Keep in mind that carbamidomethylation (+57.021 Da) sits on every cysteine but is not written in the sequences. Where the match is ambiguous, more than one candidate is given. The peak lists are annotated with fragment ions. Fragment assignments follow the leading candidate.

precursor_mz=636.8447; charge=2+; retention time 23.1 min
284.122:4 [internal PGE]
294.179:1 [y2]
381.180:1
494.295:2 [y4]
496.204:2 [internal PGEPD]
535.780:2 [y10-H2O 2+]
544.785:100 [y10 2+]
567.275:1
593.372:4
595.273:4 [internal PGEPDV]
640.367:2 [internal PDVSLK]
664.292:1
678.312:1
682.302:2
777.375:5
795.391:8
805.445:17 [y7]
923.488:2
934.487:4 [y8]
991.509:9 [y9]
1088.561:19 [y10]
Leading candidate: AIPGEPDVSLKF, almost certain
Modifications: none
Chemical formula: C59H93N13O18
Monoisotopic mass: 1271.6762 Da
Mass error: -1.0 ppm
Cleavages seen: 6 of 11
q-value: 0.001
Protein: Uncharacterized protein (DAPK24_056170, A0AAV5RC26)
Location: 186-197
Organism: Pichia kluyveri
Precursor neutral mass: 1271.675 Da
Termini: one end was not made by the enzyme
Order taken from the database: A1-I2, P6-V8, S9-L10, K11-F12

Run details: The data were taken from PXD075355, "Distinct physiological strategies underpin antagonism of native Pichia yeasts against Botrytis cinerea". The study's record names Pichia kudriavzevii and Pichia kluyveri. Experimental condition: material: cells from culture; treatment: mono-culture. Proteolysis was carried out with trypsin. Instrument of acquisition: timsTOF Pro.